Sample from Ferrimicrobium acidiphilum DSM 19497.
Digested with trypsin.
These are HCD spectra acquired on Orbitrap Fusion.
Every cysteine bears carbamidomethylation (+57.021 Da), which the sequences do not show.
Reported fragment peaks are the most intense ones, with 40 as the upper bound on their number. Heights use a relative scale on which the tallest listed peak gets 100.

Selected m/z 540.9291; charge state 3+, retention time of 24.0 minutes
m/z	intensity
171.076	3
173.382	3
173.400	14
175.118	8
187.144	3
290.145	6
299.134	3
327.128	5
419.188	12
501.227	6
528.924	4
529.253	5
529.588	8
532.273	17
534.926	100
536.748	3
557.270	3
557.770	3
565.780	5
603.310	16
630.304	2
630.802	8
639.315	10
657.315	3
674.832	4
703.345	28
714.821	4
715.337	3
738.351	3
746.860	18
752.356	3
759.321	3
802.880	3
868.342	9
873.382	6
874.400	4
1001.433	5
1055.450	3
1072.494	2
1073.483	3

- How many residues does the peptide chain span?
  Number of residues: 14.

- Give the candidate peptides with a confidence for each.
  QSGAFRENQAIEDR
ID confidence: near certain
Other possibilities: -

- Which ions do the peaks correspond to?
  175.118 is y1, 290.145 is y2, 419.188 is y3, 532.273 is y4, 603.310 is y5, 565.780 is y9^2, 639.315 is y10^2, 674.832 is y11^2, 703.345 is y12^2, 746.860 is y13^2, 557.270 is y9-NH3^2, 630.802 is y10-NH3^2, 738.351 is y13-NH3^2, 327.128 is b4-NH3, 630.304 is b6-NH3, 873.382 is b8-NH3, 501.227 is b9-NH3^2, 536.748 is b10-NH3^2, 657.315 is b12-H2O^2, 714.821 is b13-H2O^2, 534.926 is parent-H2O^3, 557.770 is y9-NH3^2 M+1

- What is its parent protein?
  Large ribosomal subunit assembly factor BipA (typA, A0A0D8FY38), residues 28 to 41.

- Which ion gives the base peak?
  m/z 534.926 is parent-H2O^3: the whole peptide after loss of water.